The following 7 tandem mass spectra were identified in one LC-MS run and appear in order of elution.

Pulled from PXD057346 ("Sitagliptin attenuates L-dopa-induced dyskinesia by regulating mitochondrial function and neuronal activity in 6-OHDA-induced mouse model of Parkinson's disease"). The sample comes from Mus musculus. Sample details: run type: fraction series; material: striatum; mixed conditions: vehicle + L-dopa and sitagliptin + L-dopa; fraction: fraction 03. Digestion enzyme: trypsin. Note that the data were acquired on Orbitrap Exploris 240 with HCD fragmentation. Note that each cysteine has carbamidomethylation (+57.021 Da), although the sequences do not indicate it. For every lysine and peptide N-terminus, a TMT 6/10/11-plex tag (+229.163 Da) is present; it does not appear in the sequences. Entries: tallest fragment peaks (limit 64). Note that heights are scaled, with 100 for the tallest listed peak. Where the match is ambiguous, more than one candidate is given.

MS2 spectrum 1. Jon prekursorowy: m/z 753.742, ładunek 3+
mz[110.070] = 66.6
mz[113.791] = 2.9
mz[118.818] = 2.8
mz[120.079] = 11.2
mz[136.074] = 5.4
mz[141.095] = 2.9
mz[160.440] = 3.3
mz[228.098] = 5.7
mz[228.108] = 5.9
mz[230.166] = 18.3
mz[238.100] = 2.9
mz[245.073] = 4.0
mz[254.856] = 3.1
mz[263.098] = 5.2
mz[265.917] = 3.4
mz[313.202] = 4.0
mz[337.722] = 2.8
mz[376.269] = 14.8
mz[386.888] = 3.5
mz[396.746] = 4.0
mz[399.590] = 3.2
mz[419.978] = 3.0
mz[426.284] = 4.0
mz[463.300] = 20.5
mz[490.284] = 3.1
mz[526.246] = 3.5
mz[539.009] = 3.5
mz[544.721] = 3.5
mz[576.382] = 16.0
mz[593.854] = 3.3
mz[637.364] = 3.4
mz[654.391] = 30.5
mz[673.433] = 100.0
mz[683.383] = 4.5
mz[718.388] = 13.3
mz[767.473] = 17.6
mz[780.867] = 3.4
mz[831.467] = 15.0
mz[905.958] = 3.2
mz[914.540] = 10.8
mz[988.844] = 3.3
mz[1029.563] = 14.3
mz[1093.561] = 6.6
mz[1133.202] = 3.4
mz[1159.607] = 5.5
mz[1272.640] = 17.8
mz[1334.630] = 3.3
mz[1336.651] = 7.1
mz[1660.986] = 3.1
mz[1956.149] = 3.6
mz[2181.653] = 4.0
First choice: M(ox)LLDIFDENLHPLSK (near certain)
Mods: oxidation on M1
Theoretical neutral mass: 2258.2386 Da
Matched intensity: 79%
Assignments:
mz[110.070] = 66.6 "imm. H"
mz[113.791] = 2.9 "?"
mz[118.818] = 2.8 "?"
mz[120.079] = 11.2 "imm. F"
mz[136.074] = 5.4 "?"
mz[141.095] = 2.9 "?"
mz[160.440] = 3.3 "?"
mz[228.098] = 5.7 "?"
mz[228.108] = 5.9 "?"
mz[230.166] = 18.3 "tag ion"
mz[238.100] = 2.9 "?"
mz[245.073] = 4.0 "int. DE"
mz[254.856] = 3.1 "?"
mz[263.098] = 5.2 "int. FD"
mz[265.917] = 3.4 "?"
mz[313.202] = 4.0 "?"
mz[337.722] = 2.8 "?"
mz[376.269] = 14.8 "y1"
mz[386.888] = 3.5 "?"
mz[396.746] = 4.0 "y5-H2O++"
mz[399.590] = 3.2 "?"
mz[419.978] = 3.0 "?"
mz[426.284] = 4.0 "b2-CH4SO"
mz[463.300] = 20.5 "y2"
mz[490.284] = 3.1 "b2"
mz[526.246] = 3.5 "?"
mz[539.009] = 3.5 "?"
mz[544.721] = 3.5 "?"
mz[576.382] = 16.0 "y3"
mz[593.854] = 3.3 "?"
mz[637.364] = 3.4 "?"
mz[654.391] = 30.5 "b4-CH4SO"
mz[673.433] = 100.0 "y4"
mz[683.383] = 4.5 "?"
mz[718.388] = 13.3 "b4"
mz[767.473] = 17.6 "b5-CH4SO"
mz[780.867] = 3.4 "?"
mz[831.467] = 15.0 "b5"
mz[905.958] = 3.2 "?"
mz[914.540] = 10.8 "b6-CH4SO"
mz[988.844] = 3.3 "?"
mz[1029.563] = 14.3 "b7-CH4SO"
mz[1093.561] = 6.6 "b7"
mz[1133.202] = 3.4 "?"
mz[1159.607] = 5.5 "?"
mz[1272.640] = 17.8 "b9-CH4SO"
mz[1334.630] = 3.3 "?"
mz[1336.651] = 7.1 "b9"
mz[1660.986] = 3.1 "?"
mz[1956.149] = 3.6 "?"
mz[2181.653] = 4.0 "?"

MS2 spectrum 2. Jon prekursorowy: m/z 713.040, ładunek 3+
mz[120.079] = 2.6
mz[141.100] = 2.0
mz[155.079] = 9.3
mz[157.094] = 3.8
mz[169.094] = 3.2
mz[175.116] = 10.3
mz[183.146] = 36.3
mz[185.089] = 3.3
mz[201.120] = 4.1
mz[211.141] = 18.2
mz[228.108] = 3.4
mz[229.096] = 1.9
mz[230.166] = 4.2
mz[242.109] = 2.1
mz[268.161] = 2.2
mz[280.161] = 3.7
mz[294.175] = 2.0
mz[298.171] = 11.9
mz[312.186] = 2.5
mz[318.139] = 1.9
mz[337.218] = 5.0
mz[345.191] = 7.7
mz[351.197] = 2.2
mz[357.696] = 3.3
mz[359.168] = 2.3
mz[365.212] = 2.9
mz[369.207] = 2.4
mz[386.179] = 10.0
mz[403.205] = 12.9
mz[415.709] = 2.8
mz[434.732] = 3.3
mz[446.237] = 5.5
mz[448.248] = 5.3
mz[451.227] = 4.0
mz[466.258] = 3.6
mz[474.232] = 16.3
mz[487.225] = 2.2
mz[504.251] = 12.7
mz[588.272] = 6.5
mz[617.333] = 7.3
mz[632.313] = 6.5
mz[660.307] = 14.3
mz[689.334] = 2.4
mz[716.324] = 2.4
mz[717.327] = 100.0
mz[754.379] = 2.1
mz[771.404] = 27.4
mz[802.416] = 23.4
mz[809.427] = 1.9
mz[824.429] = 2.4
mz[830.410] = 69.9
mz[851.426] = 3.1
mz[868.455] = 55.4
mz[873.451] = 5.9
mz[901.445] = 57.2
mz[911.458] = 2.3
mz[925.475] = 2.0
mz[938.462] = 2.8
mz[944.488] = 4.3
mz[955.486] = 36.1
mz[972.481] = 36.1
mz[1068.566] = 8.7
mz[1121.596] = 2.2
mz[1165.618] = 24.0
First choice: DEWGLAAPISPGPLTPMR (near certain)
Mods: only the fixed ones
Theoretical neutral mass: 2136.1241 Da
Matched intensity: 93%
Assignments:
mz[120.079] = 2.6 "?"
mz[141.100] = 2.0 "int. AP-CO"
mz[155.079] = 9.3 "int. PG"
mz[157.094] = 3.8 "int. SP-CO"
mz[169.094] = 3.2 "int. AP"
mz[175.116] = 10.3 "y1"
mz[183.146] = 36.3 "int. PI-CO"
mz[185.089] = 3.3 "int. SP"
mz[201.120] = 4.1 "int. IS"
mz[211.141] = 18.2 "int. PI"
mz[228.108] = 3.4 "?"
mz[229.096] = 1.9 "int. PM"
mz[230.166] = 4.2 "tag ion"
mz[242.109] = 2.1 "int. SPG"
mz[268.161] = 2.2 "int. GPL"
mz[280.161] = 3.7 "int. PIS-H2O"
mz[294.175] = 2.0 "int. PLT-H2O"
mz[298.171] = 11.9 "int. PIS"
mz[312.186] = 2.5 "int. PLT"
mz[318.139] = 1.9 "?"
mz[337.218] = 5.0 "?"
mz[345.191] = 7.7 "b1"
mz[351.197] = 2.2 "?"
mz[357.696] = 3.3 "y6++"
mz[359.168] = 2.3 "?"
mz[365.212] = 2.9 "int. PGPL"
mz[369.207] = 2.4 "int. APIS"
mz[386.179] = 10.0 "y3-NH3"
mz[403.205] = 12.9 "y3"
mz[415.709] = 2.8 "?"
mz[434.732] = 3.3 "y8++"
mz[446.237] = 5.5 "a2"
mz[448.248] = 5.3 "?"
mz[451.227] = 4.0 "?"
mz[466.258] = 3.6 "int. PGPLT"
mz[474.232] = 16.3 "b2"
mz[487.225] = 2.2 "y4-NH3"
mz[504.251] = 12.7 "y4"
mz[588.272] = 6.5 "?"
mz[617.333] = 7.3 "y5"
mz[632.313] = 6.5 "a3"
mz[660.307] = 14.3 "b3"
mz[689.334] = 2.4 "a4"
mz[716.324] = 2.4 "?"
mz[717.327] = 100.0 "b4"
mz[754.379] = 2.1 "y7-NH3"
mz[771.404] = 27.4 "y7"
mz[802.416] = 23.4 "a5"
mz[809.427] = 1.9 "?"
mz[824.429] = 2.4 "?"
mz[830.410] = 69.9 "b5"
mz[851.426] = 3.1 "y8-NH3"
mz[868.455] = 55.4 "y8"
mz[873.451] = 5.9 "a6"
mz[901.445] = 57.2 "b6"
mz[911.458] = 2.3 "?"
mz[925.475] = 2.0 "?"
mz[938.462] = 2.8 "y9-NH3"
mz[944.488] = 4.3 "a7"
mz[955.486] = 36.1 "y9"
mz[972.481] = 36.1 "b7"
mz[1068.566] = 8.7 "y10"
mz[1121.596] = 2.2 "?"
mz[1165.618] = 24.0 "y11"

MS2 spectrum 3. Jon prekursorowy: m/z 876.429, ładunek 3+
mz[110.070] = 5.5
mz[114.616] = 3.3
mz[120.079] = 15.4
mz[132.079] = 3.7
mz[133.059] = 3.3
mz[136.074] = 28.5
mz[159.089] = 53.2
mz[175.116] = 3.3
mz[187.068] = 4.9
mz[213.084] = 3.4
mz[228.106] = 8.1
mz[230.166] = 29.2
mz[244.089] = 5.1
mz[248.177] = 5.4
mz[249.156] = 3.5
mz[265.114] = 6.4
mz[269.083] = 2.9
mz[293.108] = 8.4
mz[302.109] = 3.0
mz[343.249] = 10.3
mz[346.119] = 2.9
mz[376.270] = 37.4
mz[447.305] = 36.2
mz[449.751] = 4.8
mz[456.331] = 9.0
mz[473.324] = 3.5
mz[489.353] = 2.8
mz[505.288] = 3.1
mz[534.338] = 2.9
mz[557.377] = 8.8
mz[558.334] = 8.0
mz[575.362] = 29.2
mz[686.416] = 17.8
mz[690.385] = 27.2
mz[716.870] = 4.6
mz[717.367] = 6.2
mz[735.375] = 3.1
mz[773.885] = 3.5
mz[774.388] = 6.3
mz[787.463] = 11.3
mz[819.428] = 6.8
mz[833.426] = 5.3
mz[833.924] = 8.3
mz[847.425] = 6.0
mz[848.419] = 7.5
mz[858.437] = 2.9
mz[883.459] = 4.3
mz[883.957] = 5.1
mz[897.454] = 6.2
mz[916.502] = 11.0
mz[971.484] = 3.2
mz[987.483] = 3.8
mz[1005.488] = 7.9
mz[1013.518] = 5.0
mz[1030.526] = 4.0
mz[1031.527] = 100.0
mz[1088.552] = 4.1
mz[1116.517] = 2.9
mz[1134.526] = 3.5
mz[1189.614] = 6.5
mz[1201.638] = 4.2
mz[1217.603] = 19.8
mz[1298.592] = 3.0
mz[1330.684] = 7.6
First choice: LLTETEDWLYEEGEDQAK (near certain)
Mods: only the fixed ones
Theoretical neutral mass: 2626.3056 Da
Matched intensity: 76%
Assignments:
mz[110.070] = 5.5 "?"
mz[114.616] = 3.3 "?"
mz[120.079] = 15.4 "?"
mz[132.079] = 3.7 "?"
mz[133.059] = 3.3 "?"
mz[136.074] = 28.5 "imm. Y"
mz[159.089] = 53.2 "imm. W"
mz[175.116] = 3.3 "?"
mz[187.068] = 4.9 "int. EG"
mz[213.084] = 3.4 "?"
mz[228.106] = 8.1 "?"
mz[230.166] = 29.2 "tag ion"
mz[244.089] = 5.1 "int. DQ"
mz[248.177] = 5.4 "?"
mz[249.156] = 3.5 "?"
mz[265.114] = 6.4 "int. YE-CO"
mz[269.083] = 2.9 "?"
mz[293.108] = 8.4 "int. YE"
mz[302.109] = 3.0 "int. DW"
mz[343.249] = 10.3 "b1"
mz[346.119] = 2.9 "int. TED"
mz[376.270] = 37.4 "y1"
mz[447.305] = 36.2 "y2"
mz[449.751] = 4.8 "?"
mz[456.331] = 9.0 "b2"
mz[473.324] = 3.5 "?"
mz[489.353] = 2.8 "?"
mz[505.288] = 3.1 "?"
mz[534.338] = 2.9 "?"
mz[557.377] = 8.8 "b3"
mz[558.334] = 8.0 "y3-NH3"
mz[575.362] = 29.2 "y3"
mz[686.416] = 17.8 "b4"
mz[690.385] = 27.2 "y4"
mz[716.870] = 4.6 "?"
mz[717.367] = 6.2 "?"
mz[735.375] = 3.1 "?"
mz[773.885] = 3.5 "?"
mz[774.388] = 6.3 "?"
mz[787.463] = 11.3 "b5"
mz[819.428] = 6.8 "y5"
mz[833.426] = 5.3 "?"
mz[833.924] = 8.3 "?"
mz[847.425] = 6.0 "?"
mz[848.419] = 7.5 "?"
mz[858.437] = 2.9 "y6-H2O"
mz[883.459] = 4.3 "?"
mz[883.957] = 5.1 "?"
mz[897.454] = 6.2 "?"
mz[916.502] = 11.0 "b6"
mz[971.484] = 3.2 "?"
mz[987.483] = 3.8 "y7-H2O"
mz[1005.488] = 7.9 "y7"
mz[1013.518] = 5.0 "b7-H2O"
mz[1030.526] = 4.0 "?"
mz[1031.527] = 100.0 "b7"
mz[1088.552] = 4.1 "?"
mz[1116.517] = 2.9 "y8-H2O"
mz[1134.526] = 3.5 "y8"
mz[1189.614] = 6.5 "a8"
mz[1201.638] = 4.2 "?"
mz[1217.603] = 19.8 "b8"
mz[1298.592] = 3.0 "?"
mz[1330.684] = 7.6 "b9"

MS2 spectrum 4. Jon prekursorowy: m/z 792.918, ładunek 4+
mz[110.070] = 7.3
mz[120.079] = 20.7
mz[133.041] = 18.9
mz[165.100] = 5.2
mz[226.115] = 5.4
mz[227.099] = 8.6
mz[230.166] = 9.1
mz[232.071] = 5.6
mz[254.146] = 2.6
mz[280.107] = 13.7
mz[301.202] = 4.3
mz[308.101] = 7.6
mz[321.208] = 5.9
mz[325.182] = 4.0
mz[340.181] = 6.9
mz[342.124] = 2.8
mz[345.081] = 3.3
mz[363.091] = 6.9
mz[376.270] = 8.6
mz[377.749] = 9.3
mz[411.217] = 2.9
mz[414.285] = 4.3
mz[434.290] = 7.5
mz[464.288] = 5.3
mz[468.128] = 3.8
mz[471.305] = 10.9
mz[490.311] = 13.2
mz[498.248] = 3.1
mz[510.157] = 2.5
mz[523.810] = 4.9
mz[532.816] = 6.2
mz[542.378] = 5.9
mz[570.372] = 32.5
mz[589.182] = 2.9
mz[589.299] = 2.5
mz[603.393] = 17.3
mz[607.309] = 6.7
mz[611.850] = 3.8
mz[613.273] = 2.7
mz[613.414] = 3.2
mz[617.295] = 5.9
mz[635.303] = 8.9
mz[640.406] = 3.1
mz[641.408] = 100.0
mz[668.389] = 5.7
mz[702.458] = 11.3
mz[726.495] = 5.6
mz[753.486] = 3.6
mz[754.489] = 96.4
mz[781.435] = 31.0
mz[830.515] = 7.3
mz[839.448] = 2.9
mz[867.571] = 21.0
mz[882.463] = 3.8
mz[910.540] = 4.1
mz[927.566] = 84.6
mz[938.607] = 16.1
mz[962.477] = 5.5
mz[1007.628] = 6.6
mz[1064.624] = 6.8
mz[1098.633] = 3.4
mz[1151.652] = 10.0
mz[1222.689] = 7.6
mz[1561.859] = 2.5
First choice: ALGVALLACFCSDPELASHPQVLNK (near certain)
Mods: only the fixed ones
Theoretical neutral mass: 3167.6877 Da
Matched intensity: 90%
Assignments:
mz[110.070] = 7.3 "imm. H"
mz[120.079] = 20.7 "imm. F"
mz[133.041] = 18.9 "imm. C(cam)"
mz[165.100] = 5.2 "?"
mz[226.115] = 5.4 "int. PQ"
mz[227.099] = 8.6 "int. PE"
mz[230.166] = 9.1 "tag ion"
mz[232.071] = 5.6 "int. AC"
mz[254.146] = 2.6 "?"
mz[280.107] = 13.7 "int. CF-CO"
mz[301.202] = 4.3 "b1"
mz[308.101] = 7.6 "int. CF"
mz[321.208] = 5.9 "?"
mz[325.182] = 4.0 "int. PQV"
mz[340.181] = 6.9 "int. PEL"
mz[342.124] = 2.8 "int. DPE"
mz[345.081] = 3.3 "int. CSD-H2O"
mz[363.091] = 6.9 "int. CSD"
mz[376.270] = 8.6 "y1"
mz[377.749] = 9.3 "?"
mz[411.217] = 2.9 "int. PELA"
mz[414.285] = 4.3 "b2"
mz[434.290] = 7.5 "?"
mz[464.288] = 5.3 "y6++"
mz[468.128] = 3.8 "int. CFC"
mz[471.305] = 10.9 "b3"
mz[490.311] = 13.2 "y2"
mz[498.248] = 3.1 "int. PELAS"
mz[510.157] = 2.5 "int. FCSD"
mz[523.810] = 4.9 "?"
mz[532.816] = 6.2 "y7++"
mz[542.378] = 5.9 "a4"
mz[570.372] = 32.5 "b4"
mz[589.182] = 2.9 "?"
mz[589.299] = 2.5 "?"
mz[603.393] = 17.3 "y3"
mz[607.309] = 6.7 "?"
mz[611.850] = 3.8 "y9++"
mz[613.273] = 2.7 "?"
mz[613.414] = 3.2 "a5"
mz[617.295] = 5.9 "?"
mz[635.303] = 8.9 "int. PELASH"
mz[640.406] = 3.1 "?"
mz[641.408] = 100.0 "b5"
mz[668.389] = 5.7 "y10++"
mz[702.458] = 11.3 "y4"
mz[726.495] = 5.6 "a6"
mz[753.486] = 3.6 "?"
mz[754.489] = 96.4 "b6"
mz[781.435] = 31.0 "y12++"
mz[830.515] = 7.3 "y5"
mz[839.448] = 2.9 "?"
mz[867.571] = 21.0 "b7"
mz[882.463] = 3.8 "y14++"
mz[910.540] = 4.1 "y6-NH3"
mz[927.566] = 84.6 "y6"
mz[938.607] = 16.1 "b8"
mz[962.477] = 5.5 "y15++"
mz[1007.628] = 6.6 "?"
mz[1064.624] = 6.8 "y7"
mz[1098.633] = 3.4 "b9"
mz[1151.652] = 10.0 "y8"
mz[1222.689] = 7.6 "y9"
mz[1561.859] = 2.5 "y12"

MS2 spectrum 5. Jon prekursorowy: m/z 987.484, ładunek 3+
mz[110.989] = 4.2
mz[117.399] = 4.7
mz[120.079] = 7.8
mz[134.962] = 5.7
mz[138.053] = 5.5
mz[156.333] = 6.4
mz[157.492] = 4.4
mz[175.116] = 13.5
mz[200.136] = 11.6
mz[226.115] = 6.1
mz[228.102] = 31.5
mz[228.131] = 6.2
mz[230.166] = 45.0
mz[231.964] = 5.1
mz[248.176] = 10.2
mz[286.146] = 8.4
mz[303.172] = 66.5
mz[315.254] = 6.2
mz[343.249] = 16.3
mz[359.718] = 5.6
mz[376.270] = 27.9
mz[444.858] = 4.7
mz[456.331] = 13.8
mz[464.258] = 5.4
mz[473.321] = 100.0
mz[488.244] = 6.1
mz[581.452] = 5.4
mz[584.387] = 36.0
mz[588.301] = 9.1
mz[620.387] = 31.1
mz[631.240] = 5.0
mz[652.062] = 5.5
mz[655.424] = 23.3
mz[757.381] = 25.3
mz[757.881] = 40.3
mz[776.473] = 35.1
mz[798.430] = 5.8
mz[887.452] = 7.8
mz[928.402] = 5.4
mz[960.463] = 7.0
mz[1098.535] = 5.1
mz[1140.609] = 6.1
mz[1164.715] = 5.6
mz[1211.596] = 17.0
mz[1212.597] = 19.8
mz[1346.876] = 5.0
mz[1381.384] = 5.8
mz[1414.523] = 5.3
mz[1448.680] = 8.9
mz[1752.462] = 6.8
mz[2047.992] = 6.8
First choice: LLQAPFTDCGDGPMLRLEELGDQR (very likely)
Mods: only the fixed ones
Theoretical neutral mass: 2959.4735 Da
Matched intensity: 42%
Assignments:
mz[110.989] = 4.2 "?"
mz[117.399] = 4.7 "?"
mz[120.079] = 7.8 "imm. F"
mz[134.962] = 5.7 "?"
mz[138.053] = 5.5 "?"
mz[156.333] = 6.4 "?"
mz[157.492] = 4.4 "?"
mz[175.116] = 13.5 "y1"
mz[200.136] = 11.6 "?"
mz[226.115] = 6.1 "?"
mz[228.102] = 31.5 "?"
mz[228.131] = 6.2 "?"
mz[230.166] = 45.0 "tag ion"
mz[231.964] = 5.1 "?"
mz[248.176] = 10.2 "?"
mz[286.146] = 8.4 "y2-NH3"
mz[303.172] = 66.5 "y2"
mz[315.254] = 6.2 "a1"
mz[343.249] = 16.3 "b1"
mz[359.718] = 5.6 "?"
mz[376.270] = 27.9 "?"
mz[444.858] = 4.7 "?"
mz[456.331] = 13.8 "b2"
mz[464.258] = 5.4 "?"
mz[473.321] = 100.0 "?"
mz[488.244] = 6.1 "?"
mz[581.452] = 5.4 "?"
mz[584.387] = 36.0 "b3"
mz[588.301] = 9.1 "y5"
mz[620.387] = 31.1 "?"
mz[631.240] = 5.0 "?"
mz[652.062] = 5.5 "?"
mz[655.424] = 23.3 "b4"
mz[757.381] = 25.3 "y13++"
mz[757.881] = 40.3 "y13++ isotope"
mz[776.473] = 35.1 "?"
mz[798.430] = 5.8 "?"
mz[887.452] = 7.8 "?"
mz[928.402] = 5.4 "?"
mz[960.463] = 7.0 "?"
mz[1098.535] = 5.1 "y9-NH3"
mz[1140.609] = 6.1 "?"
mz[1164.715] = 5.6 "?"
mz[1211.596] = 17.0 "?"
mz[1212.597] = 19.8 "?"
mz[1346.876] = 5.0 "?"
mz[1381.384] = 5.8 "?"
mz[1414.523] = 5.3 "?"
mz[1448.680] = 8.9 "?"
mz[1752.462] = 6.8 "?"
mz[2047.992] = 6.8 "?"

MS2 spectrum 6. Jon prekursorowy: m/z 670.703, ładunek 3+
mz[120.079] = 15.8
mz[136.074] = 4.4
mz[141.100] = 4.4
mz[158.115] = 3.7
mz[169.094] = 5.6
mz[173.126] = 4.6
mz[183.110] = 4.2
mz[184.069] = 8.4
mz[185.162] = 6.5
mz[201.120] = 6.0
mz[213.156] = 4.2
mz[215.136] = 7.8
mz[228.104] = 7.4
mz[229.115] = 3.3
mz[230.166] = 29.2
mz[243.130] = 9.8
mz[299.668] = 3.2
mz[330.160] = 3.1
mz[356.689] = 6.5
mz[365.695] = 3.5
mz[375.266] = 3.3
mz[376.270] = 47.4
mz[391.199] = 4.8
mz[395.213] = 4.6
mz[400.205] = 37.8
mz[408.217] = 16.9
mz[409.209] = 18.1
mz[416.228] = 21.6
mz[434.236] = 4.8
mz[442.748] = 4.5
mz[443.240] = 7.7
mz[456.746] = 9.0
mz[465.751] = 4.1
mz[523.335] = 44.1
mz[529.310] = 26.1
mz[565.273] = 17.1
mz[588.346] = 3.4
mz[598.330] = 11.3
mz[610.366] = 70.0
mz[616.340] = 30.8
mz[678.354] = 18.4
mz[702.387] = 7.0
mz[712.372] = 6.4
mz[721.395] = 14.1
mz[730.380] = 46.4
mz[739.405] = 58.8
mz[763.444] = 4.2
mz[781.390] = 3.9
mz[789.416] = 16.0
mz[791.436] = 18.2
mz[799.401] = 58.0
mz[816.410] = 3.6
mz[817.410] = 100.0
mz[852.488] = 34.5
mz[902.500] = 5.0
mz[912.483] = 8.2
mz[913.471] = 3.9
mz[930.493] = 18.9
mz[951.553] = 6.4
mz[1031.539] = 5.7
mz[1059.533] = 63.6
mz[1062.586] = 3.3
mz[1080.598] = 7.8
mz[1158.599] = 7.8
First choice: ADLSNSIEVLESFK (near certain)
Mods: only the fixed ones
Theoretical neutral mass: 2009.1087 Da
Matched intensity: 78%
Assignments:
mz[120.079] = 15.8 "imm. F"
mz[136.074] = 4.4 "?"
mz[141.100] = 4.4 "?"
mz[158.115] = 3.7 "?"
mz[169.094] = 5.6 "?"
mz[173.126] = 4.6 "int. LS-CO"
mz[183.110] = 4.2 "int. LS-H2O"
mz[184.069] = 8.4 "?"
mz[185.162] = 6.5 "int. VL-CO"
mz[201.120] = 6.0 "int. LS"
mz[213.156] = 4.2 "int. VL"
mz[215.136] = 7.8 "int. IE-CO"
mz[228.104] = 7.4 "?"
mz[229.115] = 3.3 "int. DL"
mz[230.166] = 29.2 "tag ion"
mz[243.130] = 9.8 "int. IE"
mz[299.668] = 3.2 "?"
mz[330.160] = 3.1 "int. SIE"
mz[356.689] = 6.5 "?"
mz[365.695] = 3.5 "?"
mz[375.266] = 3.3 "?"
mz[376.270] = 47.4 "y1"
mz[391.199] = 4.8 "?"
mz[395.213] = 4.6 "?"
mz[400.205] = 37.8 "?"
mz[408.217] = 16.9 "?"
mz[409.209] = 18.1 "?"
mz[416.228] = 21.6 "b2"
mz[434.236] = 4.8 "?"
mz[442.748] = 4.5 "?"
mz[443.240] = 7.7 "?"
mz[456.746] = 9.0 "?"
mz[465.751] = 4.1 "?"
mz[523.335] = 44.1 "y2"
mz[529.310] = 26.1 "b3"
mz[565.273] = 17.1 "?"
mz[588.346] = 3.4 "a4"
mz[598.330] = 11.3 "b4-H2O"
mz[610.366] = 70.0 "y3"
mz[616.340] = 30.8 "b4"
mz[678.354] = 18.4 "?"
mz[702.387] = 7.0 "a5"
mz[712.372] = 6.4 "b5-H2O"
mz[721.395] = 14.1 "y4-H2O"
mz[730.380] = 46.4 "b5"
mz[739.405] = 58.8 "y4"
mz[763.444] = 4.2 "?"
mz[781.390] = 3.9 "?"
mz[789.416] = 16.0 "y12-NH3++"
mz[791.436] = 18.2 "?"
mz[799.401] = 58.0 "b6-H2O"
mz[816.410] = 3.6 "?"
mz[817.410] = 100.0 "b6"
mz[852.488] = 34.5 "y5"
mz[902.500] = 5.0 "a7"
mz[912.483] = 8.2 "b7-H2O"
mz[913.471] = 3.9 "b7-NH3"
mz[930.493] = 18.9 "b7"
mz[951.553] = 6.4 "y6"
mz[1031.539] = 5.7 "a8"
mz[1059.533] = 63.6 "b8"
mz[1062.586] = 3.3 "y7-H2O"
mz[1080.598] = 7.8 "y7"
mz[1158.599] = 7.8 "b9"

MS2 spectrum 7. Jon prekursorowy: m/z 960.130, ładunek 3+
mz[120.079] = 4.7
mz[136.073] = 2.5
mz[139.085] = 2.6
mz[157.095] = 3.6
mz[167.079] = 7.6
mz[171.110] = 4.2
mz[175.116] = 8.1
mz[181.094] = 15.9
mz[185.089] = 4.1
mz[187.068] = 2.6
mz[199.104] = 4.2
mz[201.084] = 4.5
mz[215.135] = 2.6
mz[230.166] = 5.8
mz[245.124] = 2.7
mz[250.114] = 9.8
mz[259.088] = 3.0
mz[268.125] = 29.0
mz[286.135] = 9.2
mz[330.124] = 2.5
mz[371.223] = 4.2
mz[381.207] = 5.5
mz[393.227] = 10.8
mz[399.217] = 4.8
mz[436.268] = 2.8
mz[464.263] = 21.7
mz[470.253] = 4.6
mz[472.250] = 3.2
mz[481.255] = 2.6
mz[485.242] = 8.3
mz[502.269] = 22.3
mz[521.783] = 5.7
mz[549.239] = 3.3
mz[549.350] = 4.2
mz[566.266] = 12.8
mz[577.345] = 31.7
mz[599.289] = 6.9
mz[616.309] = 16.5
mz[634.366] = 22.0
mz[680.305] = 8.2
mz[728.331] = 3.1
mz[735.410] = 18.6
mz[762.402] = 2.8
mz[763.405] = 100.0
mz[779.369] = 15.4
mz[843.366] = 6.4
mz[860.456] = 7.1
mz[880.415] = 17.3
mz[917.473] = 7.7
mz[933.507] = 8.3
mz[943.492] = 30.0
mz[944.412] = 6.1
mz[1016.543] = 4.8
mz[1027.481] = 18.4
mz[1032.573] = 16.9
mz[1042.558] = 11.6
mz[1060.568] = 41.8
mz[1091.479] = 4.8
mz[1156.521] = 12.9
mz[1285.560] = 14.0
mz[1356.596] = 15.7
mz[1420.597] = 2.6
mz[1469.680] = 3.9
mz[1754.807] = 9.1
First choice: YAIGEPTVPSTLAEEFTYNPFM(ox)R (near certain)
Mods: oxidation on M22
Theoretical neutral mass: 2877.4098 Da
Matched intensity: 90%
Assignments:
mz[120.079] = 4.7 "imm. F"
mz[136.073] = 2.5 "imm. Y"
mz[139.085] = 2.6 "?"
mz[157.095] = 3.6 "int. PS-CO"
mz[167.079] = 7.6 "int. PS-H2O"
mz[171.110] = 4.2 "int. IG"
mz[175.116] = 8.1 "y1"
mz[181.094] = 15.9 "int. PT-H2O"
mz[185.089] = 4.1 "int. PS"
mz[187.068] = 2.6 "int. GE"
mz[199.104] = 4.2 "int. PT"
mz[201.084] = 4.5 "int. AE"
mz[215.135] = 2.6 "int. TL"
mz[230.166] = 5.8 "tag ion"
mz[245.124] = 2.7 "int. PF"
mz[250.114] = 9.8 "?"
mz[259.088] = 3.0 "int. EE"
mz[268.125] = 29.0 "int. PST-H2O"
mz[286.135] = 9.2 "int. PST"
mz[330.124] = 2.5 "int. AEE"
mz[371.223] = 4.2 "?"
mz[381.207] = 5.5 "?"
mz[393.227] = 10.8 "b1"
mz[399.217] = 4.8 "int. PSTL"
mz[436.268] = 2.8 "a2"
mz[464.263] = 21.7 "b2"
mz[470.253] = 4.6 "int. PSTLA"
mz[472.250] = 3.2 "?"
mz[481.255] = 2.6 "?"
mz[485.242] = 8.3 "?"
mz[502.269] = 22.3 "y4-CH4SO"
mz[521.783] = 5.7 "?"
mz[549.239] = 3.3 "y4-NH3"
mz[549.350] = 4.2 "a3"
mz[566.266] = 12.8 "y4"
mz[577.345] = 31.7 "b3"
mz[599.289] = 6.9 "int. PSTLAE"
mz[616.309] = 16.5 "y5-CH4SO"
mz[634.366] = 22.0 "b4"
mz[680.305] = 8.2 "y5"
mz[728.331] = 3.1 "?"
mz[735.410] = 18.6 "a5"
mz[762.402] = 2.8 "?"
mz[763.405] = 100.0 "b5"
mz[779.369] = 15.4 "y6-CH4SO"
mz[843.366] = 6.4 "y6"
mz[860.456] = 7.1 "b6"
mz[880.415] = 17.3 "y7-CH4SO"
mz[917.473] = 7.7 "?"
mz[933.507] = 8.3 "?"
mz[943.492] = 30.0 "b7-H2O"
mz[944.412] = 6.1 "y7"
mz[1016.543] = 4.8 "?"
mz[1027.481] = 18.4 "y8-CH4SO"
mz[1032.573] = 16.9 "a8"
mz[1042.558] = 11.6 "b8-H2O"
mz[1060.568] = 41.8 "b8"
mz[1091.479] = 4.8 "y8"
mz[1156.521] = 12.9 "y9-CH4SO"
mz[1285.560] = 14.0 "y10-CH4SO"
mz[1356.596] = 15.7 "y11-CH4SO"
mz[1420.597] = 2.6 "y11"
mz[1469.680] = 3.9 "y12-CH4SO"
mz[1754.807] = 9.1 "y15-CH4SO"